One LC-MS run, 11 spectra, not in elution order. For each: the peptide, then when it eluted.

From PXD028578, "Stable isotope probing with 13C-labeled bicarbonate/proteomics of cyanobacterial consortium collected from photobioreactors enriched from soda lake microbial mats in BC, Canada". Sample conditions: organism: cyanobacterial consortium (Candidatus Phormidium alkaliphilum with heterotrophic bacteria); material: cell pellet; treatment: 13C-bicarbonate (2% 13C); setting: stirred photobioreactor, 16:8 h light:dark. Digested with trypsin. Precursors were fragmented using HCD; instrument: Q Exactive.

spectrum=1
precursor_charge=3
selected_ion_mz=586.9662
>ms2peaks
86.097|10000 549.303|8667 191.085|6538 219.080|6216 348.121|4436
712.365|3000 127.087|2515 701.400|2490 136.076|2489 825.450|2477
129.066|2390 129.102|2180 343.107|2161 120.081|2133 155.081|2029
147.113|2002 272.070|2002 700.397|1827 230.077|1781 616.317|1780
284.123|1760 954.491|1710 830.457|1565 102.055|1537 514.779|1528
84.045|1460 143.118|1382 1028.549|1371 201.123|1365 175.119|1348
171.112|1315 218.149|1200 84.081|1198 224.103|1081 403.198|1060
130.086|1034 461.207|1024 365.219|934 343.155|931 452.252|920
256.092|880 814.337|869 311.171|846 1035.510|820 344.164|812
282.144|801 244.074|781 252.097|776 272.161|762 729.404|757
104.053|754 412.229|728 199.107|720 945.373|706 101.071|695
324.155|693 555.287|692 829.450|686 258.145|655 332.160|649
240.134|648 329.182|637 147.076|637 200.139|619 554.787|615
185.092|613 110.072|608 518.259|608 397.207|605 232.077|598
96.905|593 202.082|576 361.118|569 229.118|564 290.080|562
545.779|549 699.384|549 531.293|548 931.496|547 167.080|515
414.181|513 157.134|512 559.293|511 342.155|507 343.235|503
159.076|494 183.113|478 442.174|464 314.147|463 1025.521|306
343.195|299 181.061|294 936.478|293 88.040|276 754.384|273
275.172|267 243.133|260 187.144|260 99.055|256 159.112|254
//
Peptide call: EC(+57.02)AVTGIPTTIGFHQK [99%]
Ion assignments:
  84.045 imm. E-18
  84.081 imm. K-17
  86.097 imm. L/I
  101.071 imm. Q
  102.055 a1
  110.072 imm. H
  120.081 imm. F
  129.102 y1-18
  130.086 y1-17
  147.113 y1
  258.145 y2-17
  272.070 b2-18
  272.161 internal AVT
  275.172 y2
  290.080 b2
  329.182 internal AVTG
  342.155 internal GFH
  343.107 b3-18
  361.118 b3
  412.229 y3
  442.174 b4-18
  514.779 y9^2
  559.293 y4
  616.317 y5
  729.404 y6
  830.457 y7
  931.496 y8
  1028.549 y9
Another precursor seems to contribute: M(+15.99)AELYPSFAK (2+, m/z 586.79): y2 218.149, b2 219.080, b3 348.121, y3 365.219, y4 452.252, b4 461.207, y5 549.303, y6 712.365, y7 825.450, y8 954.491, y9 1025.521
Eluted at 115.1 min

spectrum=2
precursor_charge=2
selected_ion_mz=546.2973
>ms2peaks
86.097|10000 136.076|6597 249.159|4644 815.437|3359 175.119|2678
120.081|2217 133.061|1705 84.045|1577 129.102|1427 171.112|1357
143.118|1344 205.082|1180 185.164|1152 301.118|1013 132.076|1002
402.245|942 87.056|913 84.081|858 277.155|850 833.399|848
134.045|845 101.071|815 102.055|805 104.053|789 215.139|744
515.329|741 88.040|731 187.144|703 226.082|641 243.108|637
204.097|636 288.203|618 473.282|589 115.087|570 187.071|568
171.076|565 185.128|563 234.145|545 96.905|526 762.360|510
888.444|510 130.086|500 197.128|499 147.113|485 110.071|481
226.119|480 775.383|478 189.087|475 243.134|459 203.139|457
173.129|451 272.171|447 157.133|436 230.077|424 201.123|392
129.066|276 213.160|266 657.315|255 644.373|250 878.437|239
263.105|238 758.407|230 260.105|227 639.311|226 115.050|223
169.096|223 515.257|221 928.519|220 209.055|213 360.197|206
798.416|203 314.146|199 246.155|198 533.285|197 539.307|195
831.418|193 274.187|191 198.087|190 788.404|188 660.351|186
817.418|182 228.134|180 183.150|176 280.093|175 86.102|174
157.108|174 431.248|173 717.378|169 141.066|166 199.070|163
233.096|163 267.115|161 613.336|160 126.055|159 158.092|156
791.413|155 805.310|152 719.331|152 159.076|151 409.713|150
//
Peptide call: YLGNELGAVR [99%]
Ion assignments:
  84.045 imm. E-18
  86.097 imm. L/I
  87.056 imm. N
  101.071 internal GA-28
  102.055 imm. E
  129.066 internal GA
  136.076 imm. Y
  143.118 internal LG-28
  157.108 y1-18
  158.092 y1-17
  171.112 internal LG
  175.119 y1
  215.139 internal EL-28
  228.134 internal GAV
  243.134 internal EL
  249.159 a2
  274.187 y2
  277.155 b2
  402.245 y4
  515.329 y5
  644.373 y6
  758.407 y7
  798.416 y8-17
  815.437 y8
  928.519 y9
Eluted at 94.8 min

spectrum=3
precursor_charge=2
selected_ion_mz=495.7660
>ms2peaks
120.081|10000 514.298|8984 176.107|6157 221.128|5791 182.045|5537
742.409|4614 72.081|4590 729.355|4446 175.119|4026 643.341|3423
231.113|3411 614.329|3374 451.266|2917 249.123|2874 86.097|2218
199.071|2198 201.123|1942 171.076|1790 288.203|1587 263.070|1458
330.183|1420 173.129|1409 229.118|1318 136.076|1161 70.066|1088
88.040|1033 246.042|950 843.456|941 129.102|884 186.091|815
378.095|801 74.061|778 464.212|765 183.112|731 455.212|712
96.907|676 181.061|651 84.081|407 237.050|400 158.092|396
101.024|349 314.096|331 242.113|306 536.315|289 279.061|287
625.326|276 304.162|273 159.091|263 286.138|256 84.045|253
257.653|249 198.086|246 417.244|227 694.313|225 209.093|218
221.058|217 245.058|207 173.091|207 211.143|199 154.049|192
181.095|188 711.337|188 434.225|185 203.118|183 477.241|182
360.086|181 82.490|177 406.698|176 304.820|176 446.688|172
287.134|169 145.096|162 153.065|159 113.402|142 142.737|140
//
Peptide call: FTVEPLER [99%]
Ion assignments:
  70.066 imm. P
  72.081 imm. V
  74.061 imm. T
  84.045 imm. E-18
  86.097 imm. L/I
  120.081 imm. F
  158.092 y1-17
  173.129 internal TV-28
  175.119 y1
  183.112 internal TV-18
  201.123 internal TV
  211.143 internal PL
  221.128 a2
  229.118 internal VE
  231.113 b2-18
  249.123 b2
  257.653 y4^2
  287.134 y2-17
  304.162 y2
  330.183 b3-18
  417.244 y3
  514.298 y4
  625.326 y5-18
  643.341 y5
  742.409 y6
  843.456 y7
Another precursor seems to contribute: DM(+15.99)DYYLR (2+, m/z 496.21): b2 263.070, y2 288.203, b3 378.095, y3 451.266, y4 614.329, y5 729.355
Eluted at 102.9 min

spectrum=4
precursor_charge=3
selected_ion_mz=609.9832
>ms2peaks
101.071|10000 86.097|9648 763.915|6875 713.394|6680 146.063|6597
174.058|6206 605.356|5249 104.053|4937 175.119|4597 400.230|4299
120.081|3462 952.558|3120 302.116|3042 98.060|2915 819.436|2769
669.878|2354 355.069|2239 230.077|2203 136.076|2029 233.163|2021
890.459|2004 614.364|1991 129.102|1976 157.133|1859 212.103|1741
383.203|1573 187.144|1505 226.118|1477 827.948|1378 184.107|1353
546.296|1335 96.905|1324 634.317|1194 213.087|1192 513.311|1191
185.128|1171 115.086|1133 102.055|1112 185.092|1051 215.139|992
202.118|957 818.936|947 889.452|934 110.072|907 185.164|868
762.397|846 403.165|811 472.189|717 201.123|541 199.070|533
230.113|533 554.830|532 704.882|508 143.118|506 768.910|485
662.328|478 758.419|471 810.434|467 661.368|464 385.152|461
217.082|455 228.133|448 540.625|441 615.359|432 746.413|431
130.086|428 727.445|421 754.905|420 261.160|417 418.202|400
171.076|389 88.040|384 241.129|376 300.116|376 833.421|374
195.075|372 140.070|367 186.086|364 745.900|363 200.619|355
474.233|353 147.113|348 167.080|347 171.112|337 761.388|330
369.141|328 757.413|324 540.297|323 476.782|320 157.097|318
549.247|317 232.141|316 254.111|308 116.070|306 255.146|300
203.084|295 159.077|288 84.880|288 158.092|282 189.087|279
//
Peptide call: (+42.01)-MQTSETRPQLTLPQR [99%]
Ion assignments:
  86.097 imm. L/I
  101.071 imm. Q
  102.055 imm. E
  104.053 imm. M
  146.063 a1
  158.092 y1-17
  171.076 internal TS-18
  174.058 b1
  175.119 y1
  187.144 internal LT-28
  189.087 internal TS
  199.070 internal SE-18
  200.619 y3^2
  202.118 internal QT-28
  212.103 internal QT-18
  215.139 internal LT
  217.082 internal SE
  226.118 internal PQ
  230.113 internal QT
  302.116 b2
  383.203 y3-17
  385.152 b3-18
  400.230 y3
  403.165 b3
  472.189 b4-18
  474.233 internal SETR
  476.782 y8^2
  513.311 y4
  554.830 y9^2
  605.356 y10^2
  614.364 y5
  661.368 y11-17^2
  669.878 y11^2
  704.882 y12-17^2
  713.394 y12^2
  727.445 y6
  754.905 y13-18^2
  763.915 y13^2
  818.936 y14-18^2
  819.436 y14-17^2
  827.948 y14^2
  952.558 y8
Eluted at 121.3 min

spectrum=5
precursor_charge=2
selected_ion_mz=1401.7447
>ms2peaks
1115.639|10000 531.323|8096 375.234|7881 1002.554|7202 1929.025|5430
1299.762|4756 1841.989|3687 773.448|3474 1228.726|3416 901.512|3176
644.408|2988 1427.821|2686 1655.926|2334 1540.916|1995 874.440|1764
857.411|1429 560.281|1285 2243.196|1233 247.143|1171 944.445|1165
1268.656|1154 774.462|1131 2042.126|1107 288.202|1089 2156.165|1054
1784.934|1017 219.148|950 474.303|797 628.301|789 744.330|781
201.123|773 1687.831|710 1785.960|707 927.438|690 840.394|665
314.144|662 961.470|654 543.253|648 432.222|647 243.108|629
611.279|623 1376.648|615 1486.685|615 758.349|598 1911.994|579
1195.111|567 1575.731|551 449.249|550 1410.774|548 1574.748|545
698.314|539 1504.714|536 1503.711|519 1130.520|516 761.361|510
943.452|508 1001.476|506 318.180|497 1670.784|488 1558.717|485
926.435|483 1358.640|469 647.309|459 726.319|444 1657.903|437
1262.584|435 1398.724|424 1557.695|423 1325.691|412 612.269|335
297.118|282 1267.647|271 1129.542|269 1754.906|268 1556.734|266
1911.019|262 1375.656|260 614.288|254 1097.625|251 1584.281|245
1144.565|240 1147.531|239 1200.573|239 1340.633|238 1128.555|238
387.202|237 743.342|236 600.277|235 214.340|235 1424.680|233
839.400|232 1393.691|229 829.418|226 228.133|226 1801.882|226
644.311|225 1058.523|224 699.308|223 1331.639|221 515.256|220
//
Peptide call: FVANQSNLSGEDLQAILTQEIGVSLR [90%]
Ion assignments:
  201.123 internal LS
  219.148 a2
  228.133 internal NL
  243.108 internal NQ
  247.143 b2
  288.202 y2
  314.144 internal ANQ
  318.180 b3
  375.234 y3
  432.222 b4
  474.303 y4
  531.323 y5
  543.253 b5-17
  560.281 b5
  644.408 y6
  647.309 b6
  743.342 b7-18
  744.330 b7-17
  761.361 b7
  773.448 y7
  857.411 b8-17
  874.440 b8
  901.512 y8
  943.452 b9-18
  944.445 b9-17
  961.470 b9
  1001.476 b10-17
  1002.554 y9
  1097.625 y10-18
  1115.639 y10
  1130.520 b11-17
  1147.531 b11
  1228.726 y11
  1299.762 y12
  1375.656 b13
  1410.774 y13-17
  1427.821 y13
  1486.685 b14-17
  1503.711 b14
  1504.714 b14 13C
  1540.916 y14
  1556.734 b15-18
  1557.695 b15-17
  1574.748 b15
  1655.926 y15
  1670.784 b16-17
  1687.831 b16
  1841.989 y17
  1911.019 y18-18
  1911.994 y18-17
  1929.025 y18
  2042.126 y19
  2156.165 y20
  2243.196 y21
Eluted at 223.5 min

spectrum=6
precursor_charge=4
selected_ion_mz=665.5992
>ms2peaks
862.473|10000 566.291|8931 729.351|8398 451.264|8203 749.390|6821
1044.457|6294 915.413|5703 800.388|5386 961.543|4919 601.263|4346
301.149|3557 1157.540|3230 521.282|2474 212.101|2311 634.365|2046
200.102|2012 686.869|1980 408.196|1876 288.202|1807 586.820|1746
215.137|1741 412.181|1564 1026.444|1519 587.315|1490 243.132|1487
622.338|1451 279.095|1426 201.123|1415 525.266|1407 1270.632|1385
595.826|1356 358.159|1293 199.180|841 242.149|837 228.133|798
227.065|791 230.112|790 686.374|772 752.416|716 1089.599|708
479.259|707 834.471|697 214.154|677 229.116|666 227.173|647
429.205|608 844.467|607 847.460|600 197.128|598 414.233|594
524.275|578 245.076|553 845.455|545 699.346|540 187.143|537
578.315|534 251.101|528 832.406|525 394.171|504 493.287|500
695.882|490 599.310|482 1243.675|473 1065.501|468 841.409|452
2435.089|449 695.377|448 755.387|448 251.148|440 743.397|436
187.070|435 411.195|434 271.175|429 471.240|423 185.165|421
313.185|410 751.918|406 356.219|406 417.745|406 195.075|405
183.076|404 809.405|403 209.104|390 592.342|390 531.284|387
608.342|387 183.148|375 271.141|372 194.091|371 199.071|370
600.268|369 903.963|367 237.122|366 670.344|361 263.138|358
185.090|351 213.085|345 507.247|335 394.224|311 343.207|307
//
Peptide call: NGVHIIDLVQTAQLLEDAYDYLR [99%]
Ion assignments:
  187.070 internal DA
  199.180 internal II-28
  200.102 internal AQ
  201.123 internal ID-28
  212.101 internal QT-18
  214.154 internal QL-28
  215.137 internal LE-28
  227.065 internal ED-18
  227.173 internal II
  228.133 internal VQ
  229.116 internal ID
  230.112 internal QT
  242.149 internal QL
  243.132 internal LE
  245.076 internal ED
  251.101 internal YD-28
  251.148 internal HI
  271.141 b3
  271.175 y2-17
  279.095 internal YD
  288.202 y2
  301.149 internal QTA
  313.185 internal AQL
  356.219 internal LLE
  358.159 internal LED
  408.196 b4
  414.233 internal TAQL
  429.205 internal QTAQ
  451.264 y3
  471.240 internal LLED
  479.259 internal HIID
  493.287 a5
  521.282 b5
  566.291 y4
  586.820 b11-18^2
  587.315 b11-17^2
  595.826 b11^2
  622.338 b12-18^2
  634.365 b6
  686.374 b13-18^2
  695.377 b13^2
  695.882 b13^2 13C
  729.351 y5
  743.397 b14-17^2
  749.390 b7
  751.918 b14^2
  752.416 b14^2 13C
  800.388 y6
  841.409 y14-17^2
  844.467 b8-18
  845.455 b8-17
  862.473 b8
  915.413 y7
  961.543 b9
  1026.444 y8-18
  1044.457 y8
  1089.599 b10
  1157.540 y9
  1243.675 b12-18
  1270.632 y10
Eluted at 243.5 min

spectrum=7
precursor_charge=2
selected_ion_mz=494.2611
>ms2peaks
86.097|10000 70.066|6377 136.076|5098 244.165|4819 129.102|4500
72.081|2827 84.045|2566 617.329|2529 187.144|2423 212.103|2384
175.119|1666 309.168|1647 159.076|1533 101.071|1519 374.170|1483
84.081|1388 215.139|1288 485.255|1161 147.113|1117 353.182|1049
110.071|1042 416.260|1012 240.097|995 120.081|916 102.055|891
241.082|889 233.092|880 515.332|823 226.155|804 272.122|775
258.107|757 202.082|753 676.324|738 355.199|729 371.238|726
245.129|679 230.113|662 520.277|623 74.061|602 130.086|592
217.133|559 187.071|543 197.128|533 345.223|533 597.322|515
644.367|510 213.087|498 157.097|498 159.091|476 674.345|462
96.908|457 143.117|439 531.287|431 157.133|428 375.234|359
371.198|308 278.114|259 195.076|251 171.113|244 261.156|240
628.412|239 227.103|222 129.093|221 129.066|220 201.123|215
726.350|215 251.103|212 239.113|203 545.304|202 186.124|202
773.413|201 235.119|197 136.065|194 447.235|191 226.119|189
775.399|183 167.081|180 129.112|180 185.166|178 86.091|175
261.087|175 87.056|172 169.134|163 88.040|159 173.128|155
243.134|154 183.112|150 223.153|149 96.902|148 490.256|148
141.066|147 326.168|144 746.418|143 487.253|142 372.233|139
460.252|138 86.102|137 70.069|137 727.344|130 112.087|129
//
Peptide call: QELPFEPK [99%]
Ion assignments:
  70.066 imm. P
  84.045 imm. E-18
  84.081 imm. K-17
  86.097 imm. L/I
  101.071 a1
  102.055 imm. E
  120.081 imm. F
  129.102 y1-18
  130.086 y1-17
  147.113 y1
  215.139 internal EL-28
  217.133 internal PF-28
  226.155 y2-18
  227.103 internal EP
  230.113 a2
  240.097 b2-18
  241.082 b2-17
  243.134 internal EL
  244.165 y2
  245.129 internal PF
  258.107 b2
  309.168 y5^2
  353.182 b3-18
  355.199 y3-18
  374.170 internal PFE
  485.255 precursor-18^2
  487.253 internal ELPF
  520.277 y4
  617.329 y5
  726.350 b6-18
Eluted at 101.8 min

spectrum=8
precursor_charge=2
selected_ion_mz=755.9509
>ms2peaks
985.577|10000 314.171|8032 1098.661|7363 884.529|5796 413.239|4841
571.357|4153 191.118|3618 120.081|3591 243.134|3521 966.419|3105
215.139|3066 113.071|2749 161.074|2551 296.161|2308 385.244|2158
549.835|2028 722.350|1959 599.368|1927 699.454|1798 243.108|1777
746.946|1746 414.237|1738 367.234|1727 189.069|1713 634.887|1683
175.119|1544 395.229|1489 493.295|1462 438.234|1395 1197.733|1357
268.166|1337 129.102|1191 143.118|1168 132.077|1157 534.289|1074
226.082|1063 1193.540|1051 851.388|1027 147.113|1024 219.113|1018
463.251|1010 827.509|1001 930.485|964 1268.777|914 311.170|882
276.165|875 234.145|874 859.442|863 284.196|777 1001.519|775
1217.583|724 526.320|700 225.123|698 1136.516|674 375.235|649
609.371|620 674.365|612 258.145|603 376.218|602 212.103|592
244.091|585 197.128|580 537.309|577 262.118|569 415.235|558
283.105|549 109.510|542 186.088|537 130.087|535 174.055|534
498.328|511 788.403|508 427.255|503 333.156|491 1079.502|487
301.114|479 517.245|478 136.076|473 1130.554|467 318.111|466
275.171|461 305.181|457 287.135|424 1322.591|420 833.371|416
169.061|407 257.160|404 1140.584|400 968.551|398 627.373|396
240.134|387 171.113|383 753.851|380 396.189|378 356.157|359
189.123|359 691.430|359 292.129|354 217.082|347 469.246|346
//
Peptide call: ELAVITGQKPVVTR [99%]
Ion assignments:
  143.118 internal AV-28
  171.113 internal AV
  175.119 y1
  186.088 internal GQ
  197.128 internal PV
  215.139 a2
  225.123 b2-18
  243.134 b2
  257.160 internal QK
  276.165 y2
  284.196 internal LAV
  287.135 internal TGQ
  296.161 b3-18
  314.171 b3
  375.235 y3
  385.244 a4
  395.229 b4-18
  413.239 b4
  493.295 y9^2
  498.328 a5
  526.320 b5
  549.835 y10^2
  571.357 y5
  599.368 y11^2
  627.373 b6
  634.887 y12^2
  691.430 y13^2
  699.454 y6
  746.946 precursor-18^2
  827.509 y7
  884.529 y8
  968.551 y9-17
  985.577 y9
  1098.661 y10
  1197.733 y11
  1268.777 y12
Eluted at 92.3 min

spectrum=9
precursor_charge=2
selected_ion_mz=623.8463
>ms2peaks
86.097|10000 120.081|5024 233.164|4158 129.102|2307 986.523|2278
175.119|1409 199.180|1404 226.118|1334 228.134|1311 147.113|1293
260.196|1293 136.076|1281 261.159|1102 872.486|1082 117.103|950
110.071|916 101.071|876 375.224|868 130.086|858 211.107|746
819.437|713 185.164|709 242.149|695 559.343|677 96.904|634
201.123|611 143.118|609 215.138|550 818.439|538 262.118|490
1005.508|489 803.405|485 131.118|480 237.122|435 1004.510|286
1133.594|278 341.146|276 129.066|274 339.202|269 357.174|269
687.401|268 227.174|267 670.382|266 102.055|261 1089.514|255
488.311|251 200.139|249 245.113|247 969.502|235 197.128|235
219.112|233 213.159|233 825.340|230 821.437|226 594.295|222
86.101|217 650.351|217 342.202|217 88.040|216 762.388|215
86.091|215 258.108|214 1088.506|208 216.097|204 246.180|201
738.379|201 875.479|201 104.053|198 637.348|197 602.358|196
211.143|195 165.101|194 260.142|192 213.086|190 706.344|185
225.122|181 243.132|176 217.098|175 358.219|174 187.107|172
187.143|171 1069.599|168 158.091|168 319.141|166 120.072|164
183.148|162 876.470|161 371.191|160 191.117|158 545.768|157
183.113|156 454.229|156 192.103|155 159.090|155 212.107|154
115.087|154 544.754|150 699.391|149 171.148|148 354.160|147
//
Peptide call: IFNGQQALDLK [99%]
Ion assignments:
  86.097 imm. L/I
  88.040 imm. D
  101.071 imm. Q
  120.081 imm. F
  129.102 y1-18
  130.086 y1-17
  147.113 y1
  233.164 a2
  260.196 y2
  261.159 b2
  262.118 internal FN
  319.141 internal FNG
  342.202 internal LDL
  375.224 y3
  488.311 y4
  559.343 y5
  670.382 y6-17
  687.401 y6
  872.486 y8
  969.502 y9-17
  986.523 y9
  1133.594 y10
Eluted at 113.8 min

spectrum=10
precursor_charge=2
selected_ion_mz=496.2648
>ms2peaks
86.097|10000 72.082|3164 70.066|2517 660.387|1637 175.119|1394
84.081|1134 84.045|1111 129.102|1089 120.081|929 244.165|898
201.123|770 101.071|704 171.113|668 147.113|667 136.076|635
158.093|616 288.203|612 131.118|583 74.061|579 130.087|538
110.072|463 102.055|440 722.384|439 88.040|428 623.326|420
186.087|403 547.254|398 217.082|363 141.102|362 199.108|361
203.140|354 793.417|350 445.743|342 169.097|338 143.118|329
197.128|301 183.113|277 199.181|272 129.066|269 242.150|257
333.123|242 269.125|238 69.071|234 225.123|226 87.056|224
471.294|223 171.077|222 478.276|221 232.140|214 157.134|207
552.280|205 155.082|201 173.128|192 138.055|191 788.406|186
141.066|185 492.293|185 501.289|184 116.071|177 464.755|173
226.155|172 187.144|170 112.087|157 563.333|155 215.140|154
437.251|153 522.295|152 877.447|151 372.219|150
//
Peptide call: TPAGLDYVR [99%]
Ion assignments:
  70.066 imm. P
  72.082 imm. V
  74.061 a1
  86.097 imm. L/I
  88.040 imm. D
  101.071 internal AG-28
  112.087 imm. R-17
  129.066 internal AG
  136.076 imm. Y
  141.102 internal PA-28
  158.093 y1-17
  169.097 internal PA
  171.113 a2
  175.119 y1
  199.108 b2
  242.150 a3
  437.251 y3
  445.743 y8^2
  552.280 y4
  722.384 y6
  793.417 y7
Eluted at 85.7 min

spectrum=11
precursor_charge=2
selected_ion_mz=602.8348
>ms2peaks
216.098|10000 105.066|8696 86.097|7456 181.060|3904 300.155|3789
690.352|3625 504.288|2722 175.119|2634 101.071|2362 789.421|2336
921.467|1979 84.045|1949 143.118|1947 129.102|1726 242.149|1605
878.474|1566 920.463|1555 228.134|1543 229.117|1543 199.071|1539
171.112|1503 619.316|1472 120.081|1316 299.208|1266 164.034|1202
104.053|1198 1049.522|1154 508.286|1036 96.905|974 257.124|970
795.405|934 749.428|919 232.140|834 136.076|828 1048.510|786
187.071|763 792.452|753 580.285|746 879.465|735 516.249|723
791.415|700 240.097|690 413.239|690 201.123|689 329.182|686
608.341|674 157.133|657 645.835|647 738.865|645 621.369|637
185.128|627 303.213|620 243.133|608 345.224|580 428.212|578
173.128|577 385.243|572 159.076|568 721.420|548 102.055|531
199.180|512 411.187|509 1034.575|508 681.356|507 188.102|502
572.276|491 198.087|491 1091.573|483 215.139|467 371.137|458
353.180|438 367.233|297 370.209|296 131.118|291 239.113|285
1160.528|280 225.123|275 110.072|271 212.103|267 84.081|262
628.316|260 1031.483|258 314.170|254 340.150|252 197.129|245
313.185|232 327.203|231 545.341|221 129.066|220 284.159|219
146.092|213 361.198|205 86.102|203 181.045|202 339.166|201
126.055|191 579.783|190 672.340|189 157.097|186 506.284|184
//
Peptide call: LGGVEQLYLGR [90%]
Ion assignments:
  84.045 imm. E-18
  86.097 imm. L/I
  101.071 imm. Q
  102.055 imm. E
  136.076 imm. Y
  143.118 a2
  171.112 b2
  175.119 y1
  228.134 b3
  232.140 y2
  299.208 a4
  327.203 b4
  345.224 y3
  508.286 y4
  621.369 y5
  749.428 y6
  878.474 y7
  1091.573 y10
Eluted at 127.6 min